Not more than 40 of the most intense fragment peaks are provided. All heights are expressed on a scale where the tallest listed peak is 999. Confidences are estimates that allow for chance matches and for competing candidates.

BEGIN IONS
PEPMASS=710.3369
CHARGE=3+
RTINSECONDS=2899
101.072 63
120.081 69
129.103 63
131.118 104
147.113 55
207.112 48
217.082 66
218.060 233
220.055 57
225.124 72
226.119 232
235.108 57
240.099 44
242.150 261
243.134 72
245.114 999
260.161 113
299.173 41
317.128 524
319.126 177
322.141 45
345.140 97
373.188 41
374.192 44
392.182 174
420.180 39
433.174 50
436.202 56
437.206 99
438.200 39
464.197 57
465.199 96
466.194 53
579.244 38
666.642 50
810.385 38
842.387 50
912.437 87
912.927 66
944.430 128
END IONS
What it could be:
1. IQGFGSTNFDM(+15.99)PREEEKK, 0.60
2. anything else, 0.40
Neutral mass: 2127.989 Da
Ions assigned:
| m/z | ion |
|---|---|
| 101.072 | Imm-Q |
| 120.081 | Imm-F |
| 129.103 | y1-H2O |
| 147.113 | y1 |
| 225.124 | b2-NH3 |
| 242.150 | b2 |
| 299.173 | b3 |
| 810.385 | y14-CH4SO²⁺ |
| 842.387 | y14²⁺ |
| 912.437 | y16-CH4SO²⁺ |
| 944.430 | y16²⁺ |

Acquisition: The material is from Marchantia polymorpha. The protease used was trypsin. Instrument: Q Exactive, HCD.